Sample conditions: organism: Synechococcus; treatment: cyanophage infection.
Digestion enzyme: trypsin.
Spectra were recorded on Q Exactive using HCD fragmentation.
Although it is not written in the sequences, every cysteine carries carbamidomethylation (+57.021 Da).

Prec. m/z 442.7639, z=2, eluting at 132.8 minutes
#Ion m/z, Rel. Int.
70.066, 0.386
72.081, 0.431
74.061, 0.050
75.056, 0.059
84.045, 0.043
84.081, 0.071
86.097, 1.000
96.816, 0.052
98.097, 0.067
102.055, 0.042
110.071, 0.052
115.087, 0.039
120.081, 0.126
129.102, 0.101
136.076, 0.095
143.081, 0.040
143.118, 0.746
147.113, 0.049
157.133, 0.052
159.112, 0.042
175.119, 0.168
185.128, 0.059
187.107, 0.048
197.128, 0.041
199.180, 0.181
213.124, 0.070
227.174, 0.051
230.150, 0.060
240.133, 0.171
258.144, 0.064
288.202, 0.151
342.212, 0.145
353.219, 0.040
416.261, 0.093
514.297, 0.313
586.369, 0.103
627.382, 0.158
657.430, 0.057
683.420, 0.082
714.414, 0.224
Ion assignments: 175.119: y1, 288.202: y2, 514.297: y4, 627.382: y5, 258.144: b2, 240.133: b2-H2O, 353.219: b3-H2O, 230.150: a2, 70.066: Imm-P, 84.045: Imm-E-H2O, 84.081: Imm-K-NH3, 86.097: Imm-L/I, 102.055: Imm-E
Proposed sequence: KEIPEIR
Confidence: strong, 95%
Modified residues: none | Intensity explained: 46% | Bond coverage: 4 of 6 | Measured neutral mass: 883.513 Da | Order not shown by the fragments: K1-E2, P4-E5